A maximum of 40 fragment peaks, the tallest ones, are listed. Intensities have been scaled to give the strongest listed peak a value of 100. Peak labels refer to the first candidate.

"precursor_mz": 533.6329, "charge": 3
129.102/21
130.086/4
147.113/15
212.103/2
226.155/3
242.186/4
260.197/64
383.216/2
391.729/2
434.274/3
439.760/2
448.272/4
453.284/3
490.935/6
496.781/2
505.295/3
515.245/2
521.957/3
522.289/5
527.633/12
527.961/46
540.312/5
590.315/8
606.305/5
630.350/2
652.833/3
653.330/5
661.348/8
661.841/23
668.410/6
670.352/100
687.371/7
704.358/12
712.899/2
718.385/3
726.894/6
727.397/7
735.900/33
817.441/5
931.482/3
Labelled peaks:
* 147.113 = y_1
* 260.197 = y_2
* 590.315 = y_5
* 704.358 = y_6
* 817.441 = y_7
* 931.482 = y_8
* 630.350 = y_11^2
* 687.371 = y_12^2
* 735.900 = y_13^2
* 490.935 = y_13^3
* 226.155 = b_2
* 453.284 = b_4
* 540.312 = b_5
* 668.410 = b_6
* 391.729 = b_7^2
* 448.272 = b_8^2
* 505.295 = b_9^2
* 670.352 = b_12^2
* 726.894 = b_13^2
* 129.102 = y_1-18
* 130.086 = y_1-17
* 242.186 = y_2-18
* 383.216 = b_7-17^2
* 439.760 = b_8-17^2
* 496.781 = b_9-17^2
* 661.348 = b_12-18^2
* 661.841 = b_12-17^2
* 718.385 = b_13-17^2
* 527.633 = parent-18^3
* 527.961 = parent-17^3
* 212.103 = int(PN)
* 727.397 = b_13^2 isotope
Interpretation: KPNLSKNLNSQDIK (prob. 0.99)
PTMs: none; Elemental formula: C68H119N21O23; Theoretical neutral mass: 1597.8788 Da; Matched intensity: 94%; Order not fixed by the main ion series: S10-D12

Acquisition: The sample: run type: standard. The fragments were produced by HCD. No biological sample was used; the peptides were synthesised.